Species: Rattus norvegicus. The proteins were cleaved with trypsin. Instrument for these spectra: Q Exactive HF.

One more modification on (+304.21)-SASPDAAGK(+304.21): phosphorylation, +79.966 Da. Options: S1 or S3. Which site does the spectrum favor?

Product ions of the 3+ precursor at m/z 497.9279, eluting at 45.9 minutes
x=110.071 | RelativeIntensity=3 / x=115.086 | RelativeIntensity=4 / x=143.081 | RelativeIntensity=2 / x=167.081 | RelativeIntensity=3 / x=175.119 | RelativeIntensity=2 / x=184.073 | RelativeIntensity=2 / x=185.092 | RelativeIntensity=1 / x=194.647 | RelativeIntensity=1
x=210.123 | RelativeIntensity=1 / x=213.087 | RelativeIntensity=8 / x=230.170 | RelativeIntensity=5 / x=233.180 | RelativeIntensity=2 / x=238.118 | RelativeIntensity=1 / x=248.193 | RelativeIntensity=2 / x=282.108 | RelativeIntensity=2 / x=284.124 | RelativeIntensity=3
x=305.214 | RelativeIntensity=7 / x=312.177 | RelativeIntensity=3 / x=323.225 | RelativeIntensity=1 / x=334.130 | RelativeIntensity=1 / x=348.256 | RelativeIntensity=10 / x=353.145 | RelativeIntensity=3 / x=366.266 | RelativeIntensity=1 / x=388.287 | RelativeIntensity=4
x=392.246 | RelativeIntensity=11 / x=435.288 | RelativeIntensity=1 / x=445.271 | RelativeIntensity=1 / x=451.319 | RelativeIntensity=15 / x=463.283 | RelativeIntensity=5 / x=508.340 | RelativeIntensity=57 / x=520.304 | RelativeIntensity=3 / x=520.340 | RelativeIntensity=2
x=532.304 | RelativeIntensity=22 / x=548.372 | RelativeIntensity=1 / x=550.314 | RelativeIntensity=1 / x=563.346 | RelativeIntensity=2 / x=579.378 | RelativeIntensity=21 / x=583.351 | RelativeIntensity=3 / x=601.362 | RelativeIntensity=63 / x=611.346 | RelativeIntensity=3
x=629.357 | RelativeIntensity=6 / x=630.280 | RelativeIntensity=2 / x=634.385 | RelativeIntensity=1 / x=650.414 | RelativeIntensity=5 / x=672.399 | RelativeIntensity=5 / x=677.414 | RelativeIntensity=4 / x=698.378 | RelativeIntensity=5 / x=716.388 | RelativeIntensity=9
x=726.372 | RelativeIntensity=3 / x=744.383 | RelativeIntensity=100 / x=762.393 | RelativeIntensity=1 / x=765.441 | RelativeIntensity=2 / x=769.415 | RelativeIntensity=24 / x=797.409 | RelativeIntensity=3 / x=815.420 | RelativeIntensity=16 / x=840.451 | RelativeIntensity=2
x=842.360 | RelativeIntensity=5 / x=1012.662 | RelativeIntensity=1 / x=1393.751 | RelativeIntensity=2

The modified residue is S3: (+304.21)-SAS(+79.97)PDAAGK(+304.21). b1 at 392.246 and b2 at 463.283 can be matched with the modification on S3, but not with it on S1.

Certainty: firm, 99%
Labelled peaks: b5-H3PO4 744.383; y2 508.340; b3-H3PO4 532.304; y3 579.378; b6-H3PO4 815.420; y1 451.319; b1 392.246; int. PD 213.087; cleaved tag 305.214; b4-H3PO4 629.357; b2 463.283; y4 650.414; b5 842.360; int. AA-CO 115.086; int. PDA 284.124; int. AA 143.081; y5 765.441; b3 630.280; int. PD-CO 185.092; a2 435.288; b2-H2O 445.271